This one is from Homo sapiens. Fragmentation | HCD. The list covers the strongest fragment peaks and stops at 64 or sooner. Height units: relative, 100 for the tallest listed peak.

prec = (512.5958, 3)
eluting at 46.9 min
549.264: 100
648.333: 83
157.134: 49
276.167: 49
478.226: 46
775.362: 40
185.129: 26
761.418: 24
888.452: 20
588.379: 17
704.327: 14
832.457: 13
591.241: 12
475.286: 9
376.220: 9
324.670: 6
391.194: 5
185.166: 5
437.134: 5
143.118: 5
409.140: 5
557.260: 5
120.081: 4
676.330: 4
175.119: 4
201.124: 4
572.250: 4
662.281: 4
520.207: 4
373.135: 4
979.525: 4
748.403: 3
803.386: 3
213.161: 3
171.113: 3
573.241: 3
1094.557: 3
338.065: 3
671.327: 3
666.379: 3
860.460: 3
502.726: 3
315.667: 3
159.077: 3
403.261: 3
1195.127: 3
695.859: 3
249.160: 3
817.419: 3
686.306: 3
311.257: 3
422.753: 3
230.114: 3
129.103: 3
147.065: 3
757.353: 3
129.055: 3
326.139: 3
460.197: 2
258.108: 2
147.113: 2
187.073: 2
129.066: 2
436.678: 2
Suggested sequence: AIAGEDFAIVASDTR (prob. 99%)
Modifications: none
Theoretical neutral mass: 1534.7627 Da
Intensity explained: 79%
Protein match: Proteasome subunit beta type-1 (PSMB1, P20618)
Location: 42-56
Organism: Homo sapiens
Observed mass: 1534.766 Da
Ions assigned:
120.081: imm(F)
129.066: int AG
143.118: int VA-CO
157.134: a2+
159.077: int AS
171.113: int VA
175.119: y1+
185.129: b2+
185.166: int IV-CO
187.073: int GE
213.161: int IV
258.108: int AGE
276.167: y2+
315.667: y6-H2O++
324.670: y6++
373.135: int AGED
391.194: y3+
478.226: y4+
549.264: y5+
557.260: b6+
648.333: y6+
676.330: y13++
704.327: b7+
757.353: b8-H2O+
761.418: y7+
775.362: b8+
832.457: y8+
888.452: b9+
979.525: y9+
1094.557: y10+